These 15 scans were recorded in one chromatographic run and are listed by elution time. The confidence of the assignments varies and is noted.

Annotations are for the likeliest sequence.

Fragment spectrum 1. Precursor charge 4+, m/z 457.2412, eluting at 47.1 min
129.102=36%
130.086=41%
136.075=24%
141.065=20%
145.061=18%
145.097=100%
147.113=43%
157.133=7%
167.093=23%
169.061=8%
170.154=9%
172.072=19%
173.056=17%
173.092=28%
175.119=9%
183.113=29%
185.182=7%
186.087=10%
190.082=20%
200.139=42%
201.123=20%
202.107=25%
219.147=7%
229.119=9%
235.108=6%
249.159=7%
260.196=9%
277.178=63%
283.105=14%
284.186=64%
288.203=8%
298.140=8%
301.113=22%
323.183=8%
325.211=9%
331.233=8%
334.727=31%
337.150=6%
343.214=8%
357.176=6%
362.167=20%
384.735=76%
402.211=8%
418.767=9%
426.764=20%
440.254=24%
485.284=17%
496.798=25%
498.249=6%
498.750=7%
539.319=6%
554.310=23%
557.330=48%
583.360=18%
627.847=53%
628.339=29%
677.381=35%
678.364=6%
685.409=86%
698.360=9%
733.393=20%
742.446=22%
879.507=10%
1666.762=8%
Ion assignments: 147.113 = y(1) | 260.196 = y(2) | 331.233 = y(3) | 557.330 = y(5) | 742.446 = y(6) | 879.507 = y(7) | 440.254 = y(7)^2 | 496.798 = y(8)^2 | 554.310 = y(9)^2 | 627.847 = y(10)^2 | 677.381 = y(11)^2 | 173.092 = b(2) | 129.102 = y(1)-18 | 130.086 = y(1)-17 | 539.319 = y(5)-18 | 145.097 = a(2) | 298.140 = internal-PEA | 301.113 = internal-DGQ
Peptide candidates:
1. TADGQVFDLHK[+57.0215]PEAIK (prob. 70%)

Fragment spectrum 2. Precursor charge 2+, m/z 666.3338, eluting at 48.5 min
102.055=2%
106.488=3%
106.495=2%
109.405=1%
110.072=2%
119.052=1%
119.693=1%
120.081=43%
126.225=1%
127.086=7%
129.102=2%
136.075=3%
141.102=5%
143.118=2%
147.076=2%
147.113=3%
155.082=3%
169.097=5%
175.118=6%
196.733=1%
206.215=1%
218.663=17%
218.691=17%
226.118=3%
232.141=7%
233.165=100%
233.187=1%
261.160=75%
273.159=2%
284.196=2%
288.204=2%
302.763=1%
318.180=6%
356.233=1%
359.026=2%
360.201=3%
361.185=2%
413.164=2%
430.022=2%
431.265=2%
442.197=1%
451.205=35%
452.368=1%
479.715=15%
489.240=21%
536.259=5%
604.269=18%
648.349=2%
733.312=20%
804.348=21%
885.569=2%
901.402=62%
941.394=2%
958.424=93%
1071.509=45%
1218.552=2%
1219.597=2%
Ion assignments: 175.118 = y(1) | 232.141 = y(2) | 361.185 = y(3) | 489.240 = y(4) | 604.269 = y(5) | 733.312 = y(6) | 804.348 = y(7) | 901.402 = y(8) | 451.205 = y(8)^2 | 958.424 = y(9) | 479.715 = y(9)^2 | 1071.509 = y(10) | 536.259 = y(10)^2 | 261.160 = b(2) | 431.265 = b(4) | 442.197 = y(8)-18^2 | 941.394 = y(9)-17 | 356.233 = b(3)-18 | 233.165 = a(2) | 127.086 = internal-GP-28 | 141.102 = internal-PA-28 | 155.082 = internal-GP | 169.097 = internal-PA | 226.118 = internal-GPA | 318.180 = internal-FLG | 413.164 = internal-PAED | 102.055 = imm E | 120.081 = imm F
Peptide candidates:
1. IFLGPAEDQQ[+0.9840]GR (prob. 50%)
2. IFLGPAEDQ[+0.9840]QGR (prob. 45%)
Localization is not certain.
Organism: Drosophila melanogaster

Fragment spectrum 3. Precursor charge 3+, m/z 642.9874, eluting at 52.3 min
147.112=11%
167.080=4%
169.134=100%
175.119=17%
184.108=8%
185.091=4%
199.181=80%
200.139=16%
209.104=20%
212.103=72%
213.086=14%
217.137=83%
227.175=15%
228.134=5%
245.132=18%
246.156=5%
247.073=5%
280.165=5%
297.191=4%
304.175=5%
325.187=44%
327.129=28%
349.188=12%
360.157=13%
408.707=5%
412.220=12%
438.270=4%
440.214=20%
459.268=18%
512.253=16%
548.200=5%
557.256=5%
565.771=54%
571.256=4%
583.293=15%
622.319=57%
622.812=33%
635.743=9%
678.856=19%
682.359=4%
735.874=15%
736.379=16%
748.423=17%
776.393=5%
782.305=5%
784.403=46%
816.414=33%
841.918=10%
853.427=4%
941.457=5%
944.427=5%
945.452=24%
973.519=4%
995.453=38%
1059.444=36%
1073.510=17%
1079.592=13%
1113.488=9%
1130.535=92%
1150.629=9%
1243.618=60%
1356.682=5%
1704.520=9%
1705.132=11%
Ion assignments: 175.119 = y(1) | 246.156 = y(2) | 459.268 = y(4) | 816.414 = y(6) | 408.707 = y(6)^2 | 945.452 = y(7) | 1073.510 = y(8) | 1130.535 = y(9) | 565.771 = y(9)^2 | 1243.618 = y(10) | 678.856 = y(11)^2 | 735.874 = y(12)^2 | 784.403 = y(13)^2 | 841.918 = y(14)^2 | 245.132 = b(2) | 360.157 = b(3) | 571.256 = b(5) | 557.256 = y(9)-17^2 | 217.137 = a(2) | 184.108 = internal-PN-28 | 185.091 = internal-DP-28 | 199.181 = internal-II-28 | 200.139 = internal-NI-28 | 212.103 = internal-PN | 213.086 = internal-DP | 227.175 = internal-II | 228.134 = internal-NI | 247.073 = internal-MD | 325.187 = internal-PNI | 327.129 = internal-DPN | 438.270 = internal-PNII | 440.214 = internal-DPNI | 736.379 = y(12)^2 iso1
Peptide candidates:
1. IMDPNIIGQEH[+57.0215]YNVAR (prob. 75%)

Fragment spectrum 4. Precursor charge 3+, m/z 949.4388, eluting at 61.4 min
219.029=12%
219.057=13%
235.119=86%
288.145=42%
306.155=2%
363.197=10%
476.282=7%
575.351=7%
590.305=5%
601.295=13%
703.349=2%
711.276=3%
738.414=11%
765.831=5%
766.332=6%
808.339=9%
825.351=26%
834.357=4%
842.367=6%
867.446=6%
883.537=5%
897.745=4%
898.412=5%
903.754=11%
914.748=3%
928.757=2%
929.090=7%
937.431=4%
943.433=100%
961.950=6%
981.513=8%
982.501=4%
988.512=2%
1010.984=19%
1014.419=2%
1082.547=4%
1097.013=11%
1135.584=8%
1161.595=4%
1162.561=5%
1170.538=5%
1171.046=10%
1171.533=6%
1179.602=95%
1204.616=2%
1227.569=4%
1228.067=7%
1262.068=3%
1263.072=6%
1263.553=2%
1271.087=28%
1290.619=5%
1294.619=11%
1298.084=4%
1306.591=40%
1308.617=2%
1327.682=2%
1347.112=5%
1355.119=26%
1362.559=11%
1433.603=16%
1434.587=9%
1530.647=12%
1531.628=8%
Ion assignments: 363.197 = y(3) | 476.282 = y(4) | 575.351 = y(5) | 738.414 = y(6) | 867.446 = y(7) | 981.513 = y(8) | 1082.547 = y(9) | 1179.602 = y(10) | 590.305 = y(10)^2 | 1010.984 = y(18)^2 | 1097.013 = y(20)^2 | 1170.538 = y(21)^2 | 1227.569 = y(22)^2 | 1271.087 = y(23)^2 | 1306.591 = y(24)^2 | 1355.119 = y(25)^2 | 903.754 = y(25)^3 | 235.119 = b(2) | 306.155 = b(3) | 834.357 = b(16)^2 | 1161.595 = y(10)-18 | 1162.561 = y(10)-17 | 1262.068 = y(23)-18^2 | 1298.084 = y(24)-17^2 | 288.145 = b(3)-18 | 808.339 = b(8)-18 | 825.351 = b(16)-18^2 | 943.433 = parent-18^3 | 1171.046 = y(21)^2 iso1 | 1228.067 = y(22)^2 iso1
Peptide candidates:
1. HPASNFGDVSTFGNVDPTNEYVISTR with a sodium ion in place of a proton (+21.982 Da); the site is not settled (prob. 90%)
Organism: Drosophila melanogaster

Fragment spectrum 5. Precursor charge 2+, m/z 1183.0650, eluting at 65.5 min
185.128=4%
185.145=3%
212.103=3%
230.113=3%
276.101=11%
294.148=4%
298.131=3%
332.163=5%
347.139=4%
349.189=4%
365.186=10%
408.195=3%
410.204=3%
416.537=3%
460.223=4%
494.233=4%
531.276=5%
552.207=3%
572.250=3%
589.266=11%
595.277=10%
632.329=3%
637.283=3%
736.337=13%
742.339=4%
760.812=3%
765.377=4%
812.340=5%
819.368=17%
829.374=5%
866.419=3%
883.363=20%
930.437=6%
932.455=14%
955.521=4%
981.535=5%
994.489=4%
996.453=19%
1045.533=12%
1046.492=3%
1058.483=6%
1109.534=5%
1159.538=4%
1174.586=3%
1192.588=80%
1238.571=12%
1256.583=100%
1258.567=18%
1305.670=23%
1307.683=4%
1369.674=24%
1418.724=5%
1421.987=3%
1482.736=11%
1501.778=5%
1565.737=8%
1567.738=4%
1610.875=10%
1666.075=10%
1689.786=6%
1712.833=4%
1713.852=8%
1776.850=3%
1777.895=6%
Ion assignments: 294.148 = y(2) | 365.186 = y(3) | 494.233 = y(4) | 595.277 = y(5) | 742.339 = y(6) | 829.374 = y(7) | 930.437 = y(8) | 1058.483 = y(10) | 1159.538 = y(11) | 1256.583 = y(12) | 1369.674 = y(13) | 1482.736 = y(14) | 185.128 = b(2) | 883.363 = b(7) | 996.453 = b(8) | 1109.534 = b(9) | 531.276 = y(5)-64 | 765.377 = y(7)-64 | 812.340 = y(7)-17 | 994.489 = y(10)-64 | 1192.588 = y(12)-64 | 1238.571 = y(12)-18 | 1305.670 = y(13)-64 | 212.103 = internal-TGA-18 | 230.113 = internal-TGA
Peptide candidates:
1. LAMQEFM[+31.9898]ILPTGATSFTEAM[+15.9949]K (prob. 60%)
2. LAM[+31.9898]QEFMILPTGATSFTEAM[+15.9949]K (prob. 30%)
Localization is not certain.
Organism: Drosophila melanogaster

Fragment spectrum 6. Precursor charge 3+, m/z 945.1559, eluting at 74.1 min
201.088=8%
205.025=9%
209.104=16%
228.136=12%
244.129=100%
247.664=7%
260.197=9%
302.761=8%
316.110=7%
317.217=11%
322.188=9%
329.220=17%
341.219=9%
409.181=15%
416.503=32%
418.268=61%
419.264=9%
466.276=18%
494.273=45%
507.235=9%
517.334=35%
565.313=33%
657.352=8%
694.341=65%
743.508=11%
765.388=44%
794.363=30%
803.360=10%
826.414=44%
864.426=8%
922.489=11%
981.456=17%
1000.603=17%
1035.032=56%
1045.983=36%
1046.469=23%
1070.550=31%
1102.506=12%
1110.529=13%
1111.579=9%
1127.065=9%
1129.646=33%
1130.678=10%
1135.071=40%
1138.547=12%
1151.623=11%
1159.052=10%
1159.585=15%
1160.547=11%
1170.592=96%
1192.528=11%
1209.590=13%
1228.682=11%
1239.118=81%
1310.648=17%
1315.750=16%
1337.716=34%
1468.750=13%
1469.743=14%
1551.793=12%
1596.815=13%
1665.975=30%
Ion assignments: 260.197 = y(2) | 317.217 = y(3) | 418.268 = y(4) | 517.334 = y(5) | 743.508 = y(7) | 1000.603 = y(9) | 1129.646 = y(10) | 1315.750 = y(12) | 1035.032 = y(18)^2 | 1070.550 = y(19)^2 | 1135.071 = y(20)^2 | 1170.592 = y(21)^2 | 1239.118 = y(22)^2 | 244.129 = b(3) | 494.273 = b(5) | 565.313 = b(6) | 765.388 = b(8) | 507.235 = b(10)^2 | 1160.547 = b(11) | 803.360 = b(15)^2 | 981.456 = b(18)^2 | 1045.983 = b(19)^2 | 1102.506 = b(20)^2 | 1159.052 = b(21)^2 | 794.363 = b(15)-18^2 | 466.276 = a(5) | 201.088 = internal-AE | 209.104 = internal-HA | 228.136 = internal-VQ | 322.188 = internal-AIH | 409.181 = internal-HAEA
Peptide candidates:
1. TAAIHAEAPEFVQMSVEQEILVTGIK with a sodium ion in place of a proton (+21.982 Da) (unlocalised) (prob. 90%)
Organism: Drosophila melanogaster

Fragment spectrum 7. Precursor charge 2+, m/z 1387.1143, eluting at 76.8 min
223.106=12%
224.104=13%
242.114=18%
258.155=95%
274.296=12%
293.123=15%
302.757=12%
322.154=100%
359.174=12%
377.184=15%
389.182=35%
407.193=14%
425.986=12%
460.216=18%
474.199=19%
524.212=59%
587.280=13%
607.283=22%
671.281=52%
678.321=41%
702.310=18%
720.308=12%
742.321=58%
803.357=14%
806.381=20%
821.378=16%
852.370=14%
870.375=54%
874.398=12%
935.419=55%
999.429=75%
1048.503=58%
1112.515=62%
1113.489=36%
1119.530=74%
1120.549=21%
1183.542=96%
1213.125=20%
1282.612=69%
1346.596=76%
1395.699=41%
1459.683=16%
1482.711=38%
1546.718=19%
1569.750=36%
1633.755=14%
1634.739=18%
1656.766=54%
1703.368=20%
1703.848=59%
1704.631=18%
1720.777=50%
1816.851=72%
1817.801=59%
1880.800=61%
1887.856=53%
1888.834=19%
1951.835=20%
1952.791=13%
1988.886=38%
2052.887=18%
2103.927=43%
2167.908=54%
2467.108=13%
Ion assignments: 322.154 = y(2) | 524.212 = y(4) | 671.281 = y(5) | 742.321 = y(6) | 870.375 = y(7) | 999.429 = y(8) | 1112.515 = y(9) | 1183.542 = y(10) | 1346.596 = y(11) | 1459.683 = y(12) | 1546.718 = y(13) | 1633.755 = y(14) | 1720.777 = y(15) | 1880.800 = y(16) | 1951.835 = y(17) | 2052.887 = y(18) | 2167.908 = y(19) | 242.114 = b(3) | 720.308 = b(7) | 821.378 = b(8) | 258.155 = y(2)-64 | 460.216 = y(4)-64 | 607.283 = y(5)-64 | 678.321 = y(6)-64 | 806.381 = y(7)-64 | 852.370 = y(7)-18 | 935.419 = y(8)-64 | 1048.503 = y(9)-64 | 1482.711 = y(13)-64 | 1569.750 = y(14)-64 | 1887.856 = y(17)-64 | 1988.886 = y(18)-64 | 2103.927 = y(19)-64 | 2467.108 = y(22)-64 | 224.104 = b(3)-18 | 474.199 = b(5)-18 | 587.280 = b(6)-18 | 702.310 = b(7)-18 | 803.357 = b(8)-18 | 874.398 = b(9)-18
Peptide candidates:
1. GPSYSIDTAC[+57.0215]SSSLYALEQAFSDM[+15.9949]R isolated at M+1 (prob. 99%)
Molecular formula: C117H178N30O44S2
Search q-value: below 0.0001
Order not shown by the fragments: G1-S3, Y4-I6, S22-D23, M24-R25

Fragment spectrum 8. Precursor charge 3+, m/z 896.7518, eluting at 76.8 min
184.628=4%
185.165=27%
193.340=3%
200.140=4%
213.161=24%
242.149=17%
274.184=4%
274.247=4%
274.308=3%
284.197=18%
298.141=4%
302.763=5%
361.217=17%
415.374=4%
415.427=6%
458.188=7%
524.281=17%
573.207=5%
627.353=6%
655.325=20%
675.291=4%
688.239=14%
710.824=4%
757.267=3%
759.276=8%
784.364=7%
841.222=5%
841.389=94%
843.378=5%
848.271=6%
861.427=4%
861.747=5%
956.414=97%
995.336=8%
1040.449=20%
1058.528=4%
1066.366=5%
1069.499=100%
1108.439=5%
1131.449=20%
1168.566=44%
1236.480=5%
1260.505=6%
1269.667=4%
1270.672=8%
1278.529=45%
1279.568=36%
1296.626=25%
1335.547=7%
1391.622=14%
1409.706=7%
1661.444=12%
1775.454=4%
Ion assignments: 274.184 = y(2) | 361.217 = y(3) | 524.281 = y(4) | 655.325 = y(5) | 784.364 = y(6) | 841.389 = y(7) | 956.414 = y(8) | 1069.499 = y(9) | 1168.566 = y(10) | 1296.626 = y(11) | 1409.706 = y(12) | 213.161 = b(2) | 284.197 = b(3) | 1131.449 = b(11) | 1278.529 = b(12) | 1391.622 = b(13) | 1260.505 = b(12)-18 | 185.165 = a(2) | 242.149 = internal-IQ | 458.188 = internal-PSGTD
Peptide candidates:
1. IVAPSGTDDDC[+57.0215]FIQVIDGEMYSVR isolated at M+1 (prob. 99%)
Molecular formula: C115H179N29O41S2
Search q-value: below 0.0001
Order not shown by the fragments: I1-V2, P4-C11, V23-R24

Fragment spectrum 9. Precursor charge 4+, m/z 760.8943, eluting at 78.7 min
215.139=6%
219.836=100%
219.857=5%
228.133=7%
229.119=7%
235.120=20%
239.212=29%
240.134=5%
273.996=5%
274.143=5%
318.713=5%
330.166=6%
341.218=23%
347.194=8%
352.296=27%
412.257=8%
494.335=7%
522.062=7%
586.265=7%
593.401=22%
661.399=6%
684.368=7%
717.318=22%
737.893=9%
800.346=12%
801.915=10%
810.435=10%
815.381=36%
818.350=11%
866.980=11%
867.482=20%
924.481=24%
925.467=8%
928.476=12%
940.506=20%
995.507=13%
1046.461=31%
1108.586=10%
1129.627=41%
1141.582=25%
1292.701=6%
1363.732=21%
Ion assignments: 347.194 = y(3) | 1129.627 = y(11) | 1363.732 = y(13) | 810.435 = y(15)^2 | 866.980 = y(16)^2 | 940.506 = y(17)^2 | 717.318 = b(6) | 818.350 = b(7) | 1046.461 = b(9) | 330.166 = y(3)-17 | 737.893 = y(14)-17^2 | 801.915 = y(15)-17^2 | 800.346 = b(7)-18 | 586.265 = internal-PSC[+57.0215]LQ | 867.482 = y(16)^2 iso1
Peptide candidates:
1. MPSC[+57.0215]LQTIDLFLQQPHPVVASMVVAEK isolated at M+2 (prob. 90%)
Molecular formula: C135H220N34O39S3
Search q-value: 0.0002
Organism: Drosophila melanogaster
Order not shown by the fragments: M1-Q6, I8-D9, P15-H16, P17-V24, A25-K27

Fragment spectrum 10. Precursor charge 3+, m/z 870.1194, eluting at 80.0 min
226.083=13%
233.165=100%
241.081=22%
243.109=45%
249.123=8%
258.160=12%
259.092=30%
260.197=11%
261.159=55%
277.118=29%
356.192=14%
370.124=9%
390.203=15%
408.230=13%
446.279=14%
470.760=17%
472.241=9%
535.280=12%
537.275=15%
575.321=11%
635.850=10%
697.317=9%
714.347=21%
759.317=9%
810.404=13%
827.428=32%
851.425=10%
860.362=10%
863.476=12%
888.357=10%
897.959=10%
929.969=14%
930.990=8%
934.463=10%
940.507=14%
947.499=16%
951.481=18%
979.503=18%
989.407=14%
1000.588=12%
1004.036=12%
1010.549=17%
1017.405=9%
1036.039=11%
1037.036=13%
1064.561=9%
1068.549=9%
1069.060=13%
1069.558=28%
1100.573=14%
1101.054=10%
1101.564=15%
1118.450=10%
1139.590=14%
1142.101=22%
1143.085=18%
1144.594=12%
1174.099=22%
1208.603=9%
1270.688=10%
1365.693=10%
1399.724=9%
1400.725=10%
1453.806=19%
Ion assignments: 260.197 = y(2) | 446.279 = y(3) | 575.321 = y(4) | 851.425 = y(6) | 1208.603 = y(9) | 929.969 = y(14)^2 | 979.503 = y(15)^2 | 1036.039 = y(16)^2 | 1100.573 = y(17)^2 | 1174.099 = y(18)^2 | 261.159 = b(2) | 408.230 = b(3) | 537.275 = b(4) | 1270.688 = b(10) | 635.850 = b(10)^2 | 1399.724 = b(11) | 934.463 = y(7)-64 | 897.959 = y(14)-64^2 | 947.499 = y(15)-64^2 | 1004.036 = y(16)-64^2 | 1142.101 = y(18)-64^2 | 233.165 = a(2) | 390.203 = internal-LFE | 1400.725 = b(11) iso1
Peptide candidates:
1. FLFEIVHRIDEPLM[+15.9949]FEEWIK isolated at M+1 (prob. 99%)
Molecular formula: C125H183N27O32S
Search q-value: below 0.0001
Order not shown by the fragments: F1-L2, H7-D10, P12-M14, F15-E16, I19-K20

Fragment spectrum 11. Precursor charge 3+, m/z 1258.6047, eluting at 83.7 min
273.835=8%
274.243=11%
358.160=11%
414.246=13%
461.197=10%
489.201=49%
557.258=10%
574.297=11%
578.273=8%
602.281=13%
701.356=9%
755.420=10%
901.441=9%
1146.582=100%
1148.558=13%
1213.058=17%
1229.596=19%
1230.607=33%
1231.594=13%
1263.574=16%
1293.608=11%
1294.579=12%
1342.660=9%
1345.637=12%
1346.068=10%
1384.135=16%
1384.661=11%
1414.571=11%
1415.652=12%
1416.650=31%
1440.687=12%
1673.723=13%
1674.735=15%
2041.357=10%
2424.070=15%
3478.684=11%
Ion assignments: 414.246 = y(4) | 755.420 = y(7) | 1146.582 = y(10) | 1293.608 = y(11) | 2424.070 = y(20) | 1415.652 = y(24)^2 | 489.201 = b(4) | 602.281 = b(5) | 701.356 = b(6) | 1230.607 = b(11)-17 | 1231.594 = b(21)-17^2 | 358.160 = internal-DEI
Peptide candidates:
1. LMDEIVQLAAYTPTDHFEQYIM[+15.9949]PYMNLNPAAR isolated at M+2 (prob. 70%)
2. LMDEIVQLAAYTPTDHFEQ[+0.9840]YIM[+15.9949]PYMNLNPAAR isolated at M+1 (prob. 15%)
A deamidated peptide is hard to tell from a heavier isotope of the unmodified one.
Organism: Drosophila melanogaster

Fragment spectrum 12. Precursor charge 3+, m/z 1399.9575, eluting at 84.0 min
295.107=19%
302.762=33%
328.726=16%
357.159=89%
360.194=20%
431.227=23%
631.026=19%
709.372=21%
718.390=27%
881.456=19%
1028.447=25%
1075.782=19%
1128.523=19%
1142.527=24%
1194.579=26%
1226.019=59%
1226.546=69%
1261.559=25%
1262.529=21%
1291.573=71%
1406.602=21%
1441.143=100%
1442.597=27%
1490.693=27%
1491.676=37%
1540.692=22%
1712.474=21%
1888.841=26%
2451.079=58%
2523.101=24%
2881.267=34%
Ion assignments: 1128.523 = y(11) | 1291.573 = y(12) | 1406.602 = y(13) | 1888.841 = y(17) | 2451.079 = y(22) | 1226.019 = y(22)^2 | 1261.559 = y(23)^2 | 2881.267 = y(26) | 1441.143 = y(26)^2 | 1490.693 = y(27)^2 | 357.159 = internal-PMQ | 360.194 = internal-VPY | 431.227 = internal-PYVA
Peptide candidates:
1. GMPMQM[+15.9949]FFMVVPYVAPAHEQFSTFDYTYSC[+57.0215]GIGSGAR isolated at M+2 (prob. 15%)
2. GMPMQMFFM[+15.9949]VVPYVAPAHEQFSTFDYTYSC[+57.0215]GIGSGAR isolated at M+2 (prob. 15%)
3. GMPM[+15.9949]QMFFMVVPYVAPAHEQFSTFDYTYSC[+57.0215]GIGSGAR isolated at M+2 (prob. 15%)
4. GM[+15.9949]PMQMFFMVVPYVAPAHEQFSTFDYTYSC[+57.0215]GIGSGAR isolated at M+2 (prob. 10%)
Localization is not certain.

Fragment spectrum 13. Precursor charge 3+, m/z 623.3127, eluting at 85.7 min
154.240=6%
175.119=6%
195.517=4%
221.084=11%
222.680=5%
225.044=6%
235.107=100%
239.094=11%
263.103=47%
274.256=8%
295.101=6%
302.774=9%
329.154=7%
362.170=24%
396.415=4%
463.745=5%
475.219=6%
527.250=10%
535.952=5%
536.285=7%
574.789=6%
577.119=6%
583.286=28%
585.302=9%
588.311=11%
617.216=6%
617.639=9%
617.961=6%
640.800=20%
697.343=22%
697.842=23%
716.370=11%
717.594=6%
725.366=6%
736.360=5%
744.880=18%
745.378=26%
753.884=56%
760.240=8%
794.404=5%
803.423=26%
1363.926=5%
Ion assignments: 175.119 = y(1) | 588.311 = y(5) | 716.370 = y(6) | 640.800 = y(11)^2 | 697.343 = y(12)^2 | 753.884 = y(13)^2 | 803.423 = y(14)^2 | 535.952 = y(14)^3 | 263.103 = b(2) | 362.170 = b(3) | 329.154 = y(3)-17 | 744.880 = y(13)-18^2 | 745.378 = y(13)-17^2 | 235.107 = a(2) | 617.639 = parent-17^3 | 536.285 = y(14)^3 iso1 | 697.842 = y(12)^2 iso1
Peptide candidates:
1. DFVLLDAIQVQLENGR with a calcium ion in place of two protons (+37.947 Da) (unlocalised) (prob. 90%)
Organism: Drosophila melanogaster

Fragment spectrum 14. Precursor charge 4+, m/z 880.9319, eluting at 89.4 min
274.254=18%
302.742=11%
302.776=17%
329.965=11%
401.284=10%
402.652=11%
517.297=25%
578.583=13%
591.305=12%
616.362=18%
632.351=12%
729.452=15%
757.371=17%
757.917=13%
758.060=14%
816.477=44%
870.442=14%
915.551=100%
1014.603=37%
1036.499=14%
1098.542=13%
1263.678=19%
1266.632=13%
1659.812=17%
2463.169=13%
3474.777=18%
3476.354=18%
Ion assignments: 517.297 = y(5) | 616.362 = y(6) | 729.452 = y(7) | 816.477 = y(8) | 915.551 = y(9) | 1014.603 = y(10) | 757.371 = b(7) | 870.442 = b(8) | 1098.542 = b(10) | 1266.632 = b(12)-18
Peptide candidates:
1. NTSFHGILLDSVMEGEEEM[+15.9949]QNQVVSLVAEGIK isolated at M+1 (prob. 45%)
2. NTSFHGILLDSVM[+15.9949]EGEEEMQNQVVSLVAEGIK isolated at M+1 (prob. 45%)
Localization is not certain.
Organism: Drosophila melanogaster

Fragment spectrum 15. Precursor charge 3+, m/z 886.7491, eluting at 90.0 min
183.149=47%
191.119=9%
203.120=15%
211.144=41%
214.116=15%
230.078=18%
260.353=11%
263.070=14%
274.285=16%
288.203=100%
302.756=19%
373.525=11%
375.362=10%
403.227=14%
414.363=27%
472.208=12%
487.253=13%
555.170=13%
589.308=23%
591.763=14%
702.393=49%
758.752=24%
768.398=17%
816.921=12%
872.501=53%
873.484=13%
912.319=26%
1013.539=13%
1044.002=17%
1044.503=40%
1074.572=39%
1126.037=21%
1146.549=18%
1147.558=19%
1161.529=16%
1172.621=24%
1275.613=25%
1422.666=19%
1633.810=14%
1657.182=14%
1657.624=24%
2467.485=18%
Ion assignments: 288.203 = y(2) | 403.227 = y(3) | 589.308 = y(4) | 702.393 = y(5) | 872.501 = y(7) | 1275.613 = y(10) | 1422.666 = y(11) | 768.398 = y(12)^2 | 816.921 = y(13)^2 | 263.070 = b(2) | 555.170 = b(4) | 912.319 = b(7) | 487.253 = internal-PLFE
Peptide candidates:
1. DM[+15.9949]YEDELIPLFENC[+57.0215]GIIWDLR isolated at M+1 (prob. 99%)
Molecular formula: C119H177N27O38S2
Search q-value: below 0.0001
Order not shown by the fragments: D1-M2, Y3-E4, D5-L7, E12-C14, G15-I16, L20-R21

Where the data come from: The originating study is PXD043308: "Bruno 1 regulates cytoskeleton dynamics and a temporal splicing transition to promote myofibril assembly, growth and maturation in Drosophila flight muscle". Derived from Drosophila melanogaster. Sample conditions: material: flight muscle. Proteolytic enzyme: trypsin. Instrument: Q Exactive HF, HCD.